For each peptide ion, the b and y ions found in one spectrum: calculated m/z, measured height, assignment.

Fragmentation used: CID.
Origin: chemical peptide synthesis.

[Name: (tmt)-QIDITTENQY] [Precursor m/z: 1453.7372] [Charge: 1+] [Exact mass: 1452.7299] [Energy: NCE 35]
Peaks
(471.313, 12%) b2
(586.340, 93%) b3
(699.424, 49%) b4
(800.472, 38%) b5
(901.519, 24%) b6
(1030.562, 79%) b7
(1096.516, 1%) y9
(1144.605, 60%) b8
(1272.663, 100%) b9

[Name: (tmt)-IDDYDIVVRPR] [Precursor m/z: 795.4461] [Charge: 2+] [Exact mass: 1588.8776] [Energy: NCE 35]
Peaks
(272.172, 4%) y2
(343.254, 9%) b1
(428.273, 4%) y3
(458.281, 70%) b2
(527.341, 4%) y4
(566.809, 13%) y9++
(573.308, 100%) b3
(624.323, 4%) y10++
(626.410, 9%) y5
(659.864, 4%) b9++
(708.390, 39%) b10++
(736.371, 13%) b4
(739.494, 78%) y6
(851.398, 74%) b5
(854.521, 4%) y7
(964.482, 9%) b6
(1017.584, 74%) y8
(1063.551, 9%) b7
(1132.611, 48%) y9
(1162.619, 9%) b8
(1318.720, 9%) b9
(1415.773, 9%) b10

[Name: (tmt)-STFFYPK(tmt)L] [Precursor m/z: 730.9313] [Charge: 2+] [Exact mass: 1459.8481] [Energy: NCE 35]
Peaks
(317.202, 9%) b1
(418.250, 13%) b2
(489.360, 5%) y2
(522.310, 1%) y6++
(565.318, 27%) b3
(572.834, 2%) y7++
(586.413, 100%) y3
(665.384, 59%) b7++
(712.387, 55%) b4
(749.476, 37%) y4
(875.450, 59%) b5
(896.544, 26%) y5
(972.503, 1%) b6
(1043.613, 17%) y6
(1144.660, 18%) y7

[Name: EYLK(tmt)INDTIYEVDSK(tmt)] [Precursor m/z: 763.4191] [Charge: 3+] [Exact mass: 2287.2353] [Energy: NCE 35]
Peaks
(376.276, 2%) y1
(463.308, 3%) y2
(578.335, 5%) y3
(603.832, 1%) b8++
(660.374, 1%) b9++
(677.403, 3%) y4
(741.906, 100%) b10++
(806.446, 4%) y5
(855.961, 3%) b12++
(913.475, 2%) b13++
(956.991, 1%) b14++
(969.509, 3%) y6